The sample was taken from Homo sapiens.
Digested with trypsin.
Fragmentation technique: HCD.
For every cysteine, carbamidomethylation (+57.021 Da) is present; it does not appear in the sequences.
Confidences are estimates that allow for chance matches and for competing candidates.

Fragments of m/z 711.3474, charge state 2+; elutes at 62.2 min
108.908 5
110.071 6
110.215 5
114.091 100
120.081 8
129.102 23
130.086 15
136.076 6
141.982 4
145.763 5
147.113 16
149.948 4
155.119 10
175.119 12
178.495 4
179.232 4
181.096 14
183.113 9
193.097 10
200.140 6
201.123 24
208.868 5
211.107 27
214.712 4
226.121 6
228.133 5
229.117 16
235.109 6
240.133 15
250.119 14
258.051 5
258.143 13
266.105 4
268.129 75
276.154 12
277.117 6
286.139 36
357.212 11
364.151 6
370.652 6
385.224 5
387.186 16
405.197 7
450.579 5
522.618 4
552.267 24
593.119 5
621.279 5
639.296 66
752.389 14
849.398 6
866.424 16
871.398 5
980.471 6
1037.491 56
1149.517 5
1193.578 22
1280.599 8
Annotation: 114.09 (a1+) | 120.08 (F immonium) | 129.10 (y1-H2O+) | 130.09 (y1-NH3+) | 147.11 (y1+) | 200.14 (NI-CO internal) | 201.12 (a2+) | 211.11 (b2-H2O+) | 228.13 (NI internal) | 229.12 (b2+) | 235.11 (SF internal) | 258.14 (a3+) | 268.13 (b3-H2O+) | 276.15 (y2+) | 277.12 (FE internal) | 286.14 (b3+) | 364.15 (SFE internal) | 387.19 (y3-H2O+) | 405.20 (y3+) | 552.27 (y4+) | 621.28 (y5-H2O+) | 639.30 (y5+) | 752.39 (y6+) | 849.40 (y7-NH3+) | 866.42 (y7+) | 980.47 (y8+) | 1037.49 (y9+) | 1193.58 (y11+) | 1280.60 (y12+)
Peptide: (+42.01)-VSGVGNNISFEEK
Reliability: 99%
Chemical formula: C61H96N16O23
Monoisotopic mass: 1420.6834 Da
Backbone bonds with an ion: 12 of 12
Taxon: Homo sapiens
Precursor neutral mass: 1420.680 Da
Residues the ladder does not order: none